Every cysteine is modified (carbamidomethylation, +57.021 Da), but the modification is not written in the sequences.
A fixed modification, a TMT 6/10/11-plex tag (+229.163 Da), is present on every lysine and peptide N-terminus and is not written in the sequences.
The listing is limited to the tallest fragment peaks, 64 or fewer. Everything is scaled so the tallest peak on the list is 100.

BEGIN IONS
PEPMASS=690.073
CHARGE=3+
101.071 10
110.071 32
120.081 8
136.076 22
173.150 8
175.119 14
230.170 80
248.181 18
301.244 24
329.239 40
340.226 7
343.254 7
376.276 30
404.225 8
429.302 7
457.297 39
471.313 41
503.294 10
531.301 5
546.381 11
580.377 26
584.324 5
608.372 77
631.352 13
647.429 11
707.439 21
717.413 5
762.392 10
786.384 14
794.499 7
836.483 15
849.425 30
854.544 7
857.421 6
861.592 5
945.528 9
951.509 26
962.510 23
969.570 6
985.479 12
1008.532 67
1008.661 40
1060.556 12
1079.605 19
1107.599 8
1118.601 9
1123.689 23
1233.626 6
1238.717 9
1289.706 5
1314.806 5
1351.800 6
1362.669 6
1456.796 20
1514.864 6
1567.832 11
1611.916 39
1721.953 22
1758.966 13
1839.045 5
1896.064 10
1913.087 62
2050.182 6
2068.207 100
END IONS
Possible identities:
1) VQPYLDDFQKK [almost certain]
PTMs: only the fixed ones
Theoretical neutral mass: 2067.1973 Da
Backbone bonds with an ion: 9 of 10
Species: Homo sapiens
Order taken from the database: Q9-K10
Assigned peaks: 376.276 = y1 | 861.592 = y3 | 1008.661 = y4 | 1123.689 = y5 | 1238.717 = y6 | 1351.800 = y7 | 1514.864 = y8 | 1611.916 = y9 | 329.239 = b1 | 457.297 = b2 | 717.413 = b4 | 945.528 = b6 | 1060.556 = b7 | 1721.953 = y10-H2O | 301.244 = a1 | 429.302 = a2 | 2068.207 = prec | 101.071 = Imm-Q | 120.081 = Imm-F | 136.076 = Imm-Y | 230.170 = cleaved tag

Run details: Sample organism: Homo sapiens. Sample details: material: esophageal biopsy; multiplexed: Barrett's esophagus, paired adjacent normal and non-Barrett's control biopsies. Digestion enzyme: trypsin. Analysis was carried out on Q Exactive HF-X. Where isotope peaks gave a fragment's charge, it was converted to its singly charged m/z.